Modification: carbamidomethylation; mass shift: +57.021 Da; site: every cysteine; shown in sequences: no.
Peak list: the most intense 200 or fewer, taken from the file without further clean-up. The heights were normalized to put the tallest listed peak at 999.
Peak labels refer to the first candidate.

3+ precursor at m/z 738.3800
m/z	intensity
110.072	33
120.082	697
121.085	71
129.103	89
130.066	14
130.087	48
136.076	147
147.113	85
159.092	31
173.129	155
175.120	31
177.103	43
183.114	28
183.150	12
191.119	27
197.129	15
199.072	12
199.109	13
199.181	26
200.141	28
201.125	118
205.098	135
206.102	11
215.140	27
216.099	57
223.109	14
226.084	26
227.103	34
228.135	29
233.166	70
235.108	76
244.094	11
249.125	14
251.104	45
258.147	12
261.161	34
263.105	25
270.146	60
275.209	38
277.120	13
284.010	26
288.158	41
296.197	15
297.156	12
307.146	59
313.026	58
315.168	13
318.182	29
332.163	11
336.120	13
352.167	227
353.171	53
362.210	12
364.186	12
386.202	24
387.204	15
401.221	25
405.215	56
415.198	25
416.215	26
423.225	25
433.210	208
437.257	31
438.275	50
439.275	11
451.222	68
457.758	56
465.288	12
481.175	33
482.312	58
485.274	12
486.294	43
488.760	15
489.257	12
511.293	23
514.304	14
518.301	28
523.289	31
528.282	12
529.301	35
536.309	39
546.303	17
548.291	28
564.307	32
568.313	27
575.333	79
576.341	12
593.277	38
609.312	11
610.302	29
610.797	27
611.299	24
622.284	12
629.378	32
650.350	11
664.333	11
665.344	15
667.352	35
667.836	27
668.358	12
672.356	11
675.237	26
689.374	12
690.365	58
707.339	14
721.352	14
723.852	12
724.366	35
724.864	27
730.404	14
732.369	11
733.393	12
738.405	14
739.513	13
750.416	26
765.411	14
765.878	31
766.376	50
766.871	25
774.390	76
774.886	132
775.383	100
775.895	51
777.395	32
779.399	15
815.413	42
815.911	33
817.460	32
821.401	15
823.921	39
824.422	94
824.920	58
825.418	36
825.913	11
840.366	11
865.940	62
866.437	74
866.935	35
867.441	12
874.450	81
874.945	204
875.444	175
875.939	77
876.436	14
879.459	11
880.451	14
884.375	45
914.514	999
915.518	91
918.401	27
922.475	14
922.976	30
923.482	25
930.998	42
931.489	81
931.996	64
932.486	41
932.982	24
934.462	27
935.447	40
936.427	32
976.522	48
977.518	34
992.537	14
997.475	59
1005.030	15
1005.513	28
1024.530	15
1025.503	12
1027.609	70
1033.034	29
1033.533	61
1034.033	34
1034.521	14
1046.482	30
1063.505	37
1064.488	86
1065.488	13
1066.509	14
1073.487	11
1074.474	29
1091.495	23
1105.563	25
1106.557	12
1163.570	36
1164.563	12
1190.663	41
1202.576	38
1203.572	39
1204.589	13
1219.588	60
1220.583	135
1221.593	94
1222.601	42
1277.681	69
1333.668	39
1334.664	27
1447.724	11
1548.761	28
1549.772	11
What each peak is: {"110.072": "immonium H", "120.082": "immonium F", "121.085": "immonium F M+1", "129.103": "y1-H2O", "130.087": "y1-NH3", "136.076": "immonium Y", "147.113": "y1", "173.129": "int(TV-CO)", "177.103": "a2", "183.114": "int(TV-H2O)", "197.129": "int(LT-H2O)", "200.141": "int(NL-CO)", "201.125": "int(TV)", "205.098": "b2", "206.102": "b2 M+1", "215.140": "int(LT)", "216.099": "int(TN)", "226.084": "int(EN-H2O)", "228.135": "int(NL)", "233.166": "int(FL-CO)", "244.094": "int(EN)", "261.161": "int(FL)", "275.209": "y2", "297.156": "int(VTN-H2O)", "315.168": "int(VTN)", "318.182": "int(GFL)", "352.167": "b3", "353.171": "b3 M+1", "362.210": "int(FLT)", "416.215": "int(TVTN)", "438.275": "y3", "439.275": "y3 M+1", "548.291": "b5-H2O", "575.333": "y4", "576.341": "y4 M+1", "690.365": "y5", "724.366": "y12++", "724.864": "y12++ M+1", "732.369": "parent-H2O+++", "765.878": "y13-H2O++", "766.376": "y13-NH3++", "766.871": "y13-NH3++ M+1", "774.886": "y13++", "775.383": "y13++ M+1", "815.413": "y14-H2O++", "815.911": "y14-H2O++ M+1", "821.401": "y6", "824.422": "y14++", "824.920": "y14++ M+1", "825.418": "y14++ M+2", "825.913": "y14++ M+3", "865.940": "y15-H2O++", "866.437": "y15-NH3++", "866.935": "y15-NH3++ M+1", "867.441": "y15-NH3++ M+2", "874.945": "y15++", "875.444": "y15++ M+1", "875.939": "y15++ M+2", "876.436": "y15++ M+3", "880.451": "b8", "922.475": "y16-H2O++", "922.976": "y16-NH3++", "923.482": "y16-NH3++ M+1", "931.489": "y16++", "931.996": "y16++ M+1", "935.447": "y7", "976.522": "b9-NH3", "977.518": "b9-NH3 M+1", "1005.030": "y17++", "1024.530": "y18-H2O++", "1025.503": "b18-NH3++", "1033.533": "y18++", "1034.033": "y18++ M+1", "1046.482": "y8-H2O", "1064.488": "y8", "1065.488": "y8 M+1", "1163.570": "y9", "1164.563": "y9 M+1", "1202.576": "y10-H2O", "1203.572": "y10-NH3", "1220.583": "y10", "1221.593": "y10 M+1", "1222.601": "y10 M+2", "1333.668": "y11", "1334.664": "y11 M+1", "1447.724": "y12", "1548.761": "y13", "1549.772": "y13 M+1"}
Possible sequences:
* FGFLTVTNLGVENMN[+0.9840]HYKK	good, 95%
Modified residues: deamidation on N15
Formula: C101H153N25O29S
Bond coverage: 18 of 18
From protein: Tyrosine-protein phosphatase non-receptor type 9 (PTPN9, P43378)

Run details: The specimen is from Homo sapiens. Protein digestion was performed with trypsin. Tandem mass spectra were obtained by HCD.